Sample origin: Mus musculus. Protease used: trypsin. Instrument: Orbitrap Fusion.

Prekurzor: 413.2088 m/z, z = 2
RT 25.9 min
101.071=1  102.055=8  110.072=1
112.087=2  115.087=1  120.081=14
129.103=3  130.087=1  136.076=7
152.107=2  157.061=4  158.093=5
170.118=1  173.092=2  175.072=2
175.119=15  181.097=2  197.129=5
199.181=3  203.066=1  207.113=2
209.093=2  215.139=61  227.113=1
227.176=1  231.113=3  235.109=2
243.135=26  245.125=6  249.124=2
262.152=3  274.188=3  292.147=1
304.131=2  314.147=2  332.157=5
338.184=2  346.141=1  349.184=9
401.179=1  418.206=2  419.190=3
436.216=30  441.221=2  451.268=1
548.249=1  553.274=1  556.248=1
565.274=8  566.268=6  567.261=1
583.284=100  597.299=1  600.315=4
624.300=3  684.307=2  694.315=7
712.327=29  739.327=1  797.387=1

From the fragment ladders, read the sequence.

Precursor m/z = 413.2088, charge = 2+, neutral mass = 824.403 Da.

y ladder, starting at 19.018 for water plus a proton, read from the C-terminus:
y1 175.119: +156.101 = R
y2 262.152: +87.033 = S
y3 349.184: +87.032 = S
y4 436.216: +87.032 = S
y5 583.284: +147.068 = F
y6 712.327: +129.043 = E
Intact peptide (MH+) less the final y ion: 113.08 = L/I

Matched to LEFSSSR, 824.403 Da calc. Telling L from I takes more than these masses.

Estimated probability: 0.99
Peak identities:
y1+	175.119
y2+	262.152
y3+	349.184
y4+	436.216
y5+	583.284
y5++	292.147
y6+	712.327
b2+	243.135
y1-NH3+	158.093
y2-NH3+	245.125
y3-NH3+	332.157
y4-H2O+	418.206
y4-NH3+	419.190
y5-H2O+	565.274
y6-H2O+	694.315
a2+	215.139
internal SS-H2O	157.061
internal SS	175.072
internal FS-CO	207.113
internal FS	235.109
Imm-E	102.055
Imm-R-NH3	112.087
Imm-F	120.081